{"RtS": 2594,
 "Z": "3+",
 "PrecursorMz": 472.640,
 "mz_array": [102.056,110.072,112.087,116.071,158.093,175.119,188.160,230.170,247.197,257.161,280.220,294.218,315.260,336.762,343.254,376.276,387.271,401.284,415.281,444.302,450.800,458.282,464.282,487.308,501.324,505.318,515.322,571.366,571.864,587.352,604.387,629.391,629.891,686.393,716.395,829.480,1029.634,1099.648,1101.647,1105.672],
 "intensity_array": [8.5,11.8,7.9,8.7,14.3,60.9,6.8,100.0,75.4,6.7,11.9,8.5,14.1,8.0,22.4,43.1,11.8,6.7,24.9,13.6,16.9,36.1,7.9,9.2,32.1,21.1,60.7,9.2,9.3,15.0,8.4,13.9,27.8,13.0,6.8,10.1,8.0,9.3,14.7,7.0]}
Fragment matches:
immonium E 102.06
immonium R-NH3 112.09
y1-NH3 158.09
y1 175.12
whole tag 230.17
y2-NH3 257.16
b1++ 294.22
y3 387.27
b3++ 415.28
b4++ 450.80
b5++ 515.32
b6++ 571.86
y5 587.35
y6 716.40
y7 829.48
b5 1029.63
Rank 1: (tmt)-K(tmt)LEAEIVR (confidence 99%)
Theoretical neutral mass: 1414.8913 Da | Intensity explained: 46% | Bonds covered: 7 of 7 | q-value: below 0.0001 | Protein match: Sphingosine-1-phosphate lyase 1 (Sgpl1, Q8R0X7) | Species: Mus musculus | Measured neutral mass: 1414.898 Da | Stretches of unproven order: none

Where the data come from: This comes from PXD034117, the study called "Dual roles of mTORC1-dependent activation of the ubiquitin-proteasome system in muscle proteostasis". The sample was sourced from Mus musculus. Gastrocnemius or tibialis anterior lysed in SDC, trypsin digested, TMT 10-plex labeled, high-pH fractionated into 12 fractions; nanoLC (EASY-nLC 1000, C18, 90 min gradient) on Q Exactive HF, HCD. Sample conditions: material: skeletal muscle. Proteolytic enzyme: trypsin. For these measurements the instrument was Q Exactive HF.